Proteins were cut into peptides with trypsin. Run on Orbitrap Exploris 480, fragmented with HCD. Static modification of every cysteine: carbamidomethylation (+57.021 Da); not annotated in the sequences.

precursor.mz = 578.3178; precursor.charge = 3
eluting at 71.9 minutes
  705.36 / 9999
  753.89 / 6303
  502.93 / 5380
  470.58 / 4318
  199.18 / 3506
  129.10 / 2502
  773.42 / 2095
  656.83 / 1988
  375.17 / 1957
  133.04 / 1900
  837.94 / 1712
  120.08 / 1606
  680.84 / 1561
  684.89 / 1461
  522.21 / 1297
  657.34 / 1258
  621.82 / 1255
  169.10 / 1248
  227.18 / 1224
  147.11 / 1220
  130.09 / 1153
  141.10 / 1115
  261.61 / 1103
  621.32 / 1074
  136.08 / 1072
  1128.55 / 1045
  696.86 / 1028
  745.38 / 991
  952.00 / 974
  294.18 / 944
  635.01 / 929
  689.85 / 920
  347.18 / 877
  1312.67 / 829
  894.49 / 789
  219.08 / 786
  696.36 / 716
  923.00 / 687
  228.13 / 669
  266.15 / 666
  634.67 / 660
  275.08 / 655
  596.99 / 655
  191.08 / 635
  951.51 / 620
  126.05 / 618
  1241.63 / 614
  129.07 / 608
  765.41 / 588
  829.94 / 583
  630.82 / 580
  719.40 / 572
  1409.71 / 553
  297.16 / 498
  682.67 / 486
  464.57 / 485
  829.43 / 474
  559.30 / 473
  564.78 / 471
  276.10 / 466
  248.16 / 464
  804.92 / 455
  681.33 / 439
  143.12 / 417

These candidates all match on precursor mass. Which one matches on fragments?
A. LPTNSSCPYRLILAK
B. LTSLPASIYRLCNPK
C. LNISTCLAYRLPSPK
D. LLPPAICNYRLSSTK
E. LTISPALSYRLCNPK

Option D, LLPPAICNYRLSSTK.

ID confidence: firm
Assigned peaks:
| m/z | ion |
|---|---|
| 705.36 | y12++ |
| 753.89 | y13++ |
| 502.93 | y13+++ |
| 470.58 | y12+++ |
| 199.18 | a2 |
| 129.10 | y1-H2O |
| 133.04 | Imm-C(cam) |
| 621.82 | y10++ isotope |
| 169.10 | int PA |
| 227.18 | b2 |
| 147.11 | y1 |
| 130.09 | y1-NH3 |
| 141.10 | int PA-CO |
| 621.32 | y10++ |
| 136.08 | Imm-Y |
| 1128.55 | y9 |
| 696.86 | y12-NH3++ |
| 745.38 | y13-NH3++ |
| 1312.67 | y11 |
| 696.36 | y12-H2O++ |
| 266.15 | int PPA |
| 275.08 | int CN |
| 1241.63 | y10 |
| 1409.71 | y12 |
| 564.78 | y9++ |
| 248.16 | y2 |